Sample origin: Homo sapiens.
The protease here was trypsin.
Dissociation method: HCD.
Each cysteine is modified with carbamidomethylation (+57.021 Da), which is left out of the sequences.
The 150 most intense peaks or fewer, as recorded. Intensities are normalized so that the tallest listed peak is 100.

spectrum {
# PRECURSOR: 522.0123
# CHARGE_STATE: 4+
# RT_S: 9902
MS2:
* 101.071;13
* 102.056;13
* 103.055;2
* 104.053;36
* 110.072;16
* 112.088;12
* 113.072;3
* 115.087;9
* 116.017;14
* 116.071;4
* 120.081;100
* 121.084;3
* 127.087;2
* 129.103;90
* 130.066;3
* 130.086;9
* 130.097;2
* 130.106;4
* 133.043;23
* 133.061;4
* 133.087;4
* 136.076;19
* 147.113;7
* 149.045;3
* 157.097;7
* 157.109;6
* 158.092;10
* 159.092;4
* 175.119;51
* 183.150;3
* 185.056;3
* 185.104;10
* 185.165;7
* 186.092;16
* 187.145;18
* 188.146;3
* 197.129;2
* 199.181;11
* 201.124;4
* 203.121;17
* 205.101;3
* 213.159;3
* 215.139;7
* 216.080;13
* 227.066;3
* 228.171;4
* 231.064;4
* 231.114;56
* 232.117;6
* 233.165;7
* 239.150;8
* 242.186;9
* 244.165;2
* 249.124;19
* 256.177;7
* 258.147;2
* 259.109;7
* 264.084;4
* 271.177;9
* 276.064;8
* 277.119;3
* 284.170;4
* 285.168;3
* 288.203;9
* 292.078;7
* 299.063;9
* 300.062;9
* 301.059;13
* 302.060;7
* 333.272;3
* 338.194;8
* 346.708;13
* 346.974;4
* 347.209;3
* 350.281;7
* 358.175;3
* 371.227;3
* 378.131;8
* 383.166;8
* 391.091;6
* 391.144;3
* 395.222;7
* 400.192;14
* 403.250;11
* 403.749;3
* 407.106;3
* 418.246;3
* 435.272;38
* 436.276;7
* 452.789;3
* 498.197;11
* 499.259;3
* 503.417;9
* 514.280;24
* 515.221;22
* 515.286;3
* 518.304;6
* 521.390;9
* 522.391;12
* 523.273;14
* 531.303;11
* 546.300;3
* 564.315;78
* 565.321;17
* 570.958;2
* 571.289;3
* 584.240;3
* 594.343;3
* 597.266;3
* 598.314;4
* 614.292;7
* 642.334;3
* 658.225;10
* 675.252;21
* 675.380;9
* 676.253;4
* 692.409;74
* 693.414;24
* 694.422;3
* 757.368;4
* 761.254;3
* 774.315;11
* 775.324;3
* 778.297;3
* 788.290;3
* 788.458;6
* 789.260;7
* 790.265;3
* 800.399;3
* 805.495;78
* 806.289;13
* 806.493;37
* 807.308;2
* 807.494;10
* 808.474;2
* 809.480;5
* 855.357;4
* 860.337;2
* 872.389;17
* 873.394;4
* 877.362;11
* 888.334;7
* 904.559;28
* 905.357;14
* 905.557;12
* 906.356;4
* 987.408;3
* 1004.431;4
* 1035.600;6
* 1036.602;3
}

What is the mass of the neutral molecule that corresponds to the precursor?
2084.020 Da. Working: subtract the proton mass 1.00728 from the m/z, then multiply by 4.

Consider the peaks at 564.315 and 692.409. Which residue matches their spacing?
A residue mass of 128.095, that of lysine (K), matches the observed gap of 128.094.

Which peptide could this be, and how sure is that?
EFVRQDDCMVLKEFLR [very strong]

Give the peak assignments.
101.071 Imm-Q, 102.056 a1, 104.053 Imm-M, 112.088 Imm-R-NH3, 120.081 Imm-F, 121.084 Imm-F+i, 133.043 Imm-C(cam), 157.109 y1-H2O, 158.092 y1-NH3, 175.119 y1, 185.165 VL-CO internal, 213.159 VL internal, 242.186 LK internal, 249.124 a2, 256.177 VR internal, 258.147 KE internal, 259.109 b2-H2O, 264.084 CM-CO internal, 271.177 y2-NH3, 276.064 DC internal, 277.119 b2, 285.168 RQ internal, 288.203 y2, 292.078 CM internal, 338.194 y5-NH3^2, 346.708 y5^2, 347.209 y5^2+i, 358.175 b3-H2O, 371.227 LKE internal, 391.091 DDC internal, 391.144 CMV internal, 400.192 RQD internal, 403.250 y6^2, 403.749 y6^2+i, 407.106 DCM internal, 418.246 y3-NH3, 435.272 y3, 436.276 y3+i, 452.789 y7^2, 499.259 VRQD internal, 514.280 b4-H2O, 515.221 RQDD internal, 515.286 b4-H2O+i, 518.304 y8^2, 531.303 FVRQ internal, 546.300 y4-H2O, 564.315 y4, 565.321 y4+i, 598.314 y9^2, 642.334 b5-H2O, 675.380 y5-NH3, 692.409 y5, 693.414 y5+i, 694.422 y5+2i, 757.368 b6-H2O, 788.458 y6-NH3, 805.495 y6, 806.493 y6+i, 807.494 y6+2i, 872.389 b7-H2O, 873.394 b7-H2O+i, 904.559 y7, 905.557 y7+i, 1035.600 y8, 1036.602 y8+i

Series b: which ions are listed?
b2.